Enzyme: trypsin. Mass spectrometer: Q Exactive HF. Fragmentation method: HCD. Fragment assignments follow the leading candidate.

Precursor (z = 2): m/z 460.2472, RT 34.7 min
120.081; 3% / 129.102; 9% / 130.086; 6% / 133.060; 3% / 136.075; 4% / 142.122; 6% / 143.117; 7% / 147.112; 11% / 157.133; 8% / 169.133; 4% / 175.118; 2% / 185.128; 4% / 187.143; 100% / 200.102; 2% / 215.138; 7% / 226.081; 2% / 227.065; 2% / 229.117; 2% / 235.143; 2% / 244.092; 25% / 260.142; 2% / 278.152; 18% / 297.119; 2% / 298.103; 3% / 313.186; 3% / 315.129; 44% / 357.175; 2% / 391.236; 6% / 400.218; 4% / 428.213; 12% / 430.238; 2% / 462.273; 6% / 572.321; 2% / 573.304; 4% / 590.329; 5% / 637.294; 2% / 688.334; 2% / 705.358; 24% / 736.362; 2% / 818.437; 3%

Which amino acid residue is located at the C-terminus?
K (lysine).

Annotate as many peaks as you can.
147.112 y1 +K, 278.152 y2 +M, 391.236 y3 +I, 462.273 y4 +A, 590.329 y5 +Q, 705.358 y6 +D, 818.437 y7 +L, 215.138 b2 +TL, 129.102 y1-H2O, 130.086 y1-NH3, 260.142 y2-H2O, 573.304 y5-NH3, 688.334 y6-NH3, 187.143 a2, 157.133 internal AI-CO, 185.128 internal AI, 200.102 internal QA, 229.117 internal LD, 244.092 internal DQ, 313.186 internal QAI, 315.129 internal DQA, 357.175 internal LDQ, 428.213 internal LDQA

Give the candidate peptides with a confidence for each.
TLDQAIMK
How sure: confident
Alternatives: none